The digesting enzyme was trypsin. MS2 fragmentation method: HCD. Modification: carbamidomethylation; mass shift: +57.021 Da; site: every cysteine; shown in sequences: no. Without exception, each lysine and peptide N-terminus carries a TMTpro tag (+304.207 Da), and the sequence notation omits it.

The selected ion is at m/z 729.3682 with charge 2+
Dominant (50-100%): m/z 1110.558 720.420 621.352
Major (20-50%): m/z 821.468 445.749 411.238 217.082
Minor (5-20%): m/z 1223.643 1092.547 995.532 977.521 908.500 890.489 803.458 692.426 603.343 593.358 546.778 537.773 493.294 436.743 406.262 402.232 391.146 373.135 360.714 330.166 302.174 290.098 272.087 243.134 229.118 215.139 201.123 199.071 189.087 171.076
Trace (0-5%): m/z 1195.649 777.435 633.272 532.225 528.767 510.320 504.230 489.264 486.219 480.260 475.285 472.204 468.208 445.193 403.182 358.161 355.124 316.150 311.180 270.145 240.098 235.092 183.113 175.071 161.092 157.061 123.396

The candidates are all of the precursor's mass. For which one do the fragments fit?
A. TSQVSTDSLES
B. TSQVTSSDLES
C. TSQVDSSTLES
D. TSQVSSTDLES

B
Matched b and y fragment ions: 8 for A, 10 for B, 7 for C and 8 for D.

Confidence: 99%
Assigned peaks: int(SS-H2O) 157.061, int(TS-CO) 161.092, int(TS-H2O) 171.076, int(SS) 175.071, int(VT-H2O) 183.113, int(TS) 189.087, int(VT) 201.123, int(LE-CO) 215.139, y2-H2O 217.082, int(DL) 229.118, y2 235.092, int(LE) 243.134, int(SSD-H2O) 272.087, int(SSD) 290.098, int(SDL) 316.150, y3-H2O 330.166, int(DLE) 358.161, int(TSSD) 391.146, int(SSDL) 403.182, b1 406.262, y4-H2O 445.193, b2-H2O 475.285, b2 493.294, y5-H2O 532.225, a3 593.358, b3-H2O 603.343, b3 621.352, a4 692.426, b4 720.420, b5-H2O 803.458, b5 821.468, b6-H2O 890.489, b6 908.500, b7-H2O 977.521, b7 995.532, b8-H2O 1092.547, b8 1110.558, a9 1195.649, b9 1223.643